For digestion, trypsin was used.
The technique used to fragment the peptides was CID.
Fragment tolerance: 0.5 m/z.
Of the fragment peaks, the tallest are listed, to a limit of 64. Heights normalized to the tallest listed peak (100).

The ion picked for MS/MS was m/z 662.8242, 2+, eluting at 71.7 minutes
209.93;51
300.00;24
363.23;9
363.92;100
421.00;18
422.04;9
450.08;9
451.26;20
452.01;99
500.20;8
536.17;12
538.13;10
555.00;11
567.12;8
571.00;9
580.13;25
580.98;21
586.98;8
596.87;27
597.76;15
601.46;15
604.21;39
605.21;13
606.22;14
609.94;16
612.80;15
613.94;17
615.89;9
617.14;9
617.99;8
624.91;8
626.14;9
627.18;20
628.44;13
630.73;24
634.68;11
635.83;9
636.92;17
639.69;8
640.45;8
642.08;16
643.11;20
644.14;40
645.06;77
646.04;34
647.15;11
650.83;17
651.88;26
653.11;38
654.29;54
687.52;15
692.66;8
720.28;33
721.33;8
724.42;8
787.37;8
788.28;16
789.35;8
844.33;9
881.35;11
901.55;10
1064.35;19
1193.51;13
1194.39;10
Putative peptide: LVAESTWNYEI (fairly confident)
Mods: none | Monoisotopic mass: 1323.6347 Da | Bond coverage: 6 of 10 | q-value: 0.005
Peaks accounted for: 538.13 [y4+], 724.42 [y5+ +W], 500.20 [b5+], 601.46 [b6+ +T], 787.37 [b7+ +W], 901.55 [b8+ +N], 1064.35 [b9+ +Y], 1193.51 [b10+ +E], 654.29 [precursor-H2O++], 1194.39 [b10+ 13C]